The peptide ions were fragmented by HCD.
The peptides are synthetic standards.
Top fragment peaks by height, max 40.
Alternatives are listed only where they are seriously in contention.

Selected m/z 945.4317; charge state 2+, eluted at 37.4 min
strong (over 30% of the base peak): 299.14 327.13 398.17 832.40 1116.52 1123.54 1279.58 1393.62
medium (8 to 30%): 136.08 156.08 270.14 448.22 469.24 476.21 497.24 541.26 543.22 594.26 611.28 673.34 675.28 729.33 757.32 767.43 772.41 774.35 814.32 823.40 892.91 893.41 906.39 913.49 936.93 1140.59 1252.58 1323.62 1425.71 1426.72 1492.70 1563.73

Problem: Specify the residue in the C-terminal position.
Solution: Serine, written S.

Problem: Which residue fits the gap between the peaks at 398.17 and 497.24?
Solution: The residue matching the gap of 99.07 is valine (V), residue mass 99.07.

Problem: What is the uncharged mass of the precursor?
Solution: Take the m/z, subtract 1.00728, multiply what remains by 2, and you get 1888.849 Da.

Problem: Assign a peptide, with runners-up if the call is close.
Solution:
#1 YYAVNYPLRDGIDDES | 99%

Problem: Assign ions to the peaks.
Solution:
mz,ion
1116.52,y10+
398.17,b3+
1393.62,y12+
327.13,b2+
299.14,a2+
1279.58,y11+
1492.70,y13+
1563.73,y14+
611.28,b5+
469.24,a4+
774.35,b6+
893.41,b15++ iso1
136.08,imm Y
497.24,b4+
594.26,b5-NH3+
1426.72,b12+ iso1
1140.59,b9+
1425.71,b12+
892.91,b15++
906.39,y8+
448.22,int YAVN
757.32,b6-NH3+

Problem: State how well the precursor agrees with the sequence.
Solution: Calculated m/z: 945.4312; error: +0.5 ppm.

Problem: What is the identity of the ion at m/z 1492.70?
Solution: For m/z 1492.70, the assignment is y13+: the last 13 residues (VNYPLRDGIDDES), charge 1+.

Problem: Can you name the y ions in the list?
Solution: y8, y10, y11, y12, y13 and y14.